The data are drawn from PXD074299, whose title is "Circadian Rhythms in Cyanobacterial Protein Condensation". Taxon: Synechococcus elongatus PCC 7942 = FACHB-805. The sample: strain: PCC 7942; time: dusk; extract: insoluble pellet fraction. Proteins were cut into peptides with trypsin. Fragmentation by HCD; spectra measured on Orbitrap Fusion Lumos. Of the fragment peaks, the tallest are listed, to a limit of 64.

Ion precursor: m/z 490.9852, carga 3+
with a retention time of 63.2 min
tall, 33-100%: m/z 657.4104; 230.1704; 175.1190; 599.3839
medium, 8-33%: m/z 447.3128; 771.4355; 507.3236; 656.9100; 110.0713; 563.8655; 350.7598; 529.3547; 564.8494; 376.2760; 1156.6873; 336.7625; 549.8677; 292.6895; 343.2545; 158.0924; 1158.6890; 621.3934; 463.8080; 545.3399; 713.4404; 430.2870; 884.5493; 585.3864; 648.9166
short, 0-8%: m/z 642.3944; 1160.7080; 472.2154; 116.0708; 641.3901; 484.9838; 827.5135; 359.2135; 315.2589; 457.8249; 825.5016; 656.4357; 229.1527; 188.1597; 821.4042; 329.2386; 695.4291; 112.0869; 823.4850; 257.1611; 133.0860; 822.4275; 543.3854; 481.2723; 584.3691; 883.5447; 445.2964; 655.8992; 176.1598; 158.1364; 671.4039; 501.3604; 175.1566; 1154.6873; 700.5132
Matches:
- (tmt)-LK(tmt)PESLAVR | confident
Modified residues: a TMT 6/10/11-plex tag on the N-terminus and a TMT 6/10/11-plex tag on K2
Elemental formula: C61[13C]8H121N15[15N]2O17
Explained intensity: 43%
Cleavages seen: 7 of 8
Protein match: UvrABC system protein A (uvrA, Q31PZ0)
Protein positions: 464-472
Taxon: Synechococcus elongatus
Measured neutral mass: 1469.934 Da
Residues whose order the peaks leave open: P3-E4
Assignments:
mz,ion
112.0869,R-NH3 immonium
158.0924,y(1)-NH3
175.1190,y(1)
230.1704,whole tag
257.1611,y(2)-NH3
315.2589,a(1)
343.2545,b(1)
350.7598,b(2)^2+
463.8080,b(4)^2+
484.9838,parent-H2O^3+
507.3236,b(5)^2+
545.3399,y(5)
563.8655,b(6)^2+
564.8494,y(8)^2+
599.3839,b(7)^2+
648.9166,b(8)^2+
700.5132,b(2)
771.4355,y(7)
Likely also present: (tmt)-VTVPSLGHAK(tmt) (3+, m/z 489.64): y(1) 376.2760, b(2) 430.2870, y(2) 447.3128, b(3) 529.3547, y(3) 584.3691, y(4) 641.3901, b(5) 713.4404, b(7) 883.5447